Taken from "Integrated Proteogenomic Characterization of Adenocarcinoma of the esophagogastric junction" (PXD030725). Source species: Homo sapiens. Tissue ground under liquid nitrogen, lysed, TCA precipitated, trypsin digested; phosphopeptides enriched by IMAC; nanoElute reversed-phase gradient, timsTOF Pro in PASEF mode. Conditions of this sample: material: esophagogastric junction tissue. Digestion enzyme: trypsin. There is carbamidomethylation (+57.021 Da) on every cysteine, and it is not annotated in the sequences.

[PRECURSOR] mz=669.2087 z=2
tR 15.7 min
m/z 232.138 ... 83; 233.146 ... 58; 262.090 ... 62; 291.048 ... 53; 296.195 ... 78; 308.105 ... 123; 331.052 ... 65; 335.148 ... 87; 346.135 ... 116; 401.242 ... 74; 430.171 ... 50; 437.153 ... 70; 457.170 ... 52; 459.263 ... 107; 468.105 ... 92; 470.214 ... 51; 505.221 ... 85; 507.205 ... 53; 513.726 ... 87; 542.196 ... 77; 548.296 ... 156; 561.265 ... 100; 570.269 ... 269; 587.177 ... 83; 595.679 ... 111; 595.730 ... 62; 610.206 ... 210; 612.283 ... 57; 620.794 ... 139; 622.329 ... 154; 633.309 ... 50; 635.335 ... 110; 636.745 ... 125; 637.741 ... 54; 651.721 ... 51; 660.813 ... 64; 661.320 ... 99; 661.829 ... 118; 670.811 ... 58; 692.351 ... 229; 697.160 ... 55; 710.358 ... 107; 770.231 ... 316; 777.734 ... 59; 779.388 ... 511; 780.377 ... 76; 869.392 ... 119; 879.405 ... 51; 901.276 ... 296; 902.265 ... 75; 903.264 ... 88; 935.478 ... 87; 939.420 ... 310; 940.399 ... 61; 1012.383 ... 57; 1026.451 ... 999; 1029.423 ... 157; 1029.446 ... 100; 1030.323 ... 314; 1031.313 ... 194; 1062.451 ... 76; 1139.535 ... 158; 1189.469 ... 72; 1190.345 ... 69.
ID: FCEMCCDCR - secure
Calculated monoisotopic mass: 1336.4127 Da
Precursor error: -7.4 ppm
Share of listed intensity explained: 20%
Cleavages seen: 6 of 8
Protein match: Serine/threonine-protein phosphatase 4 regulatory subunit 1 (PPP4R1, Q8TF05)
Location: 217-225
Observed mass: 1336.403 Da
Order not fixed by the main ion series: C6-D7, C8-R9
Annotation:
| m/z | ion |
|---|---|
| 335.148 | y2 |
| 610.206 | y4 |
| 770.231 | y5 |
| 901.276 | y6 |
| 1030.323 | y7 |
| 1190.345 | y8 |
| 595.679 | y8++ |
| 308.105 | b2 |
| 437.153 | b3 |
| 587.177 | y8-NH3++ |
Likely interfering peptide: M[+15.9949]CCCSYNIGR, charge 2, m/z 668.74; its peaks: y2 232.138, y4 459.263, b3 468.105, y5 622.329, y7 869.392, y8 1029.423